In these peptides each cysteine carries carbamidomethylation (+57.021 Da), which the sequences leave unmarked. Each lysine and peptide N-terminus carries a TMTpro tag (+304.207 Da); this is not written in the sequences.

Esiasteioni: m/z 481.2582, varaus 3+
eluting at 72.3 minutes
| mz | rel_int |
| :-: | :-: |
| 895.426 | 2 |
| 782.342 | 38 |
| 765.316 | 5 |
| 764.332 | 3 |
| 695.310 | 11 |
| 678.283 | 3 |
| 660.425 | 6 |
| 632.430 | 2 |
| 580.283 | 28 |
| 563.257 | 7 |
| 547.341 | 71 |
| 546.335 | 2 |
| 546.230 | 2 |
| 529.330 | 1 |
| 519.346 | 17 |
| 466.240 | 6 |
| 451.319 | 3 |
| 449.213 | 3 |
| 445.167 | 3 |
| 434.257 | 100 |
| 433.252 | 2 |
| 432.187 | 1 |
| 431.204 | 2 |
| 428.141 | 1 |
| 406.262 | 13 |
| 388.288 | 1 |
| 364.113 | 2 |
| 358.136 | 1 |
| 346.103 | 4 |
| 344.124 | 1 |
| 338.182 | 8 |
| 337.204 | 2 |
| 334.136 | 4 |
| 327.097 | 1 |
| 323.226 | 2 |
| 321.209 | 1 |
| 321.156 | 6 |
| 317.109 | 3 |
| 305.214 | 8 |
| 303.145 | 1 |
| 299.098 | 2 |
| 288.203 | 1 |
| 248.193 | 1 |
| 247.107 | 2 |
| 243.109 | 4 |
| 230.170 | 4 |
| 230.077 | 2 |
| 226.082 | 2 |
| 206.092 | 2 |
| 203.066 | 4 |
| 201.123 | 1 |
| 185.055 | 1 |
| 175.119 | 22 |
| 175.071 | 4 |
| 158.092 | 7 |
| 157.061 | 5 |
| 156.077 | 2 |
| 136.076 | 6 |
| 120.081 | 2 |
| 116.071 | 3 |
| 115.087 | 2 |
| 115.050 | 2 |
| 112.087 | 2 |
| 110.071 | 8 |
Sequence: ELISDNQYR
Estimated probability: 0.99
Mods: only the fixed ones
Theoretical neutral mass: 1440.7533 Da
Precursor mass error: -0.4 ppm
Share of listed intensity explained: 85%
Bond coverage: 8 of 8
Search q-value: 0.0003
Species: Homo sapiens
Stretches of unproven order: none
Assignments: 112.09 is imm R-17, 136.08 is imm Y, 158.09 is y1-17, 175.07 is SD-28 internal, 175.12 is y1, 185.06 is SD-18 internal, 201.12 is IS internal, 203.07 is SD internal, 230.08 is DN internal, 243.11 is NQ internal, 299.10 is SDN-18 internal, 305.21 is intact tag, 317.11 is SDN internal, 321.16 is y2-17, 338.18 is y2, 358.14 is DNQ internal, 406.26 is a1, 434.26 is b1, 445.17 is SDNQ internal, 449.21 is y3-17, 466.24 is y3, 519.35 is a2, 529.33 is b2-18, 547.34 is b2, 563.26 is y4-17, 580.28 is y4, 632.43 is a3, 660.43 is b3, 678.28 is y5-17, 695.31 is y5, 764.33 is y6-18, 765.32 is y6-17, 782.34 is y6, 895.43 is y7

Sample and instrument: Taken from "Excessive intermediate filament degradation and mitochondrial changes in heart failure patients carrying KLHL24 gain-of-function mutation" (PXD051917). The sample was prepared from Homo sapiens. Proteins were cut into peptides with trypsin. The peptide ions were fragmented by HCD; the mass spectrometer was Orbitrap Exploris 480.